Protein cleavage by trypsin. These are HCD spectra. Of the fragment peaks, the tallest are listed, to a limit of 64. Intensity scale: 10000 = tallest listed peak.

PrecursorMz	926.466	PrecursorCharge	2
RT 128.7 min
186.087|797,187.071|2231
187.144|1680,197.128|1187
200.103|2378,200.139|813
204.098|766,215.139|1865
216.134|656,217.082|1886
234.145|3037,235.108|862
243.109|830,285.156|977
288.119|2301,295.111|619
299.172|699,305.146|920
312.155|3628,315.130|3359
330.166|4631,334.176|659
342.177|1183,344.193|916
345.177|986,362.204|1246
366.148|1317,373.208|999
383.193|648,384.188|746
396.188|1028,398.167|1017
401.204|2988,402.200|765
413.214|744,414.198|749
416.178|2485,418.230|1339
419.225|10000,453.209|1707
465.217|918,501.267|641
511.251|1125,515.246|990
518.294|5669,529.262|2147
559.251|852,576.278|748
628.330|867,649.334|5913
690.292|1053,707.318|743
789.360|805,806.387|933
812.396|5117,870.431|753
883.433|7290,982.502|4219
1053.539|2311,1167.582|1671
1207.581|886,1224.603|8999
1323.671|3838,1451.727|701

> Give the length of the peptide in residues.
It has 18 residues.

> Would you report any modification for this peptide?
The answer is no.

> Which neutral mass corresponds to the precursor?
M = (m/z − 1.00728) × 2 = 1850.917 Da.

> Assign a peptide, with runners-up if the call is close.
1. LTDAQVGNAVAYMVGQSK 99%

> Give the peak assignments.
234.145: y2 +SK
362.204: y3 +Q
419.225: y4 +G
518.294: y5 +V
649.334: y6 +M
812.396: y7 +Y
883.433: y8 +A
982.502: y9 +V
1053.539: y10 +A
1167.582: y11 +N
1224.603: y12 +G
1323.671: y13 +V
1451.727: y14 +Q
215.139: b2 +LT
330.166: b3 +D
401.204: b4 +A
529.262: b5 +Q
628.330: b6 +V
870.431: b9 +GNA
216.134: y2-18
344.193: y3-18
345.177: y3-17
402.200: y4-17
501.267: y5-17
1207.581: y12-17
197.128: b2-18
312.155: b3-18
383.193: b4-18
511.251: b5-18
187.144: a2
373.208: a4
186.087: int NA
187.071: int DA
200.103: int AQ
217.082: int TD
235.108: int AY
243.109: int GNA
285.156: int QVG
288.119: int TDA
295.111: int YM
299.172: int AQV
315.130: int DAQ
334.176: int VAY
342.177: int VGNA
366.148: int AYM
414.198: int DAQV
416.178: int TDAQ
465.217: int VAYM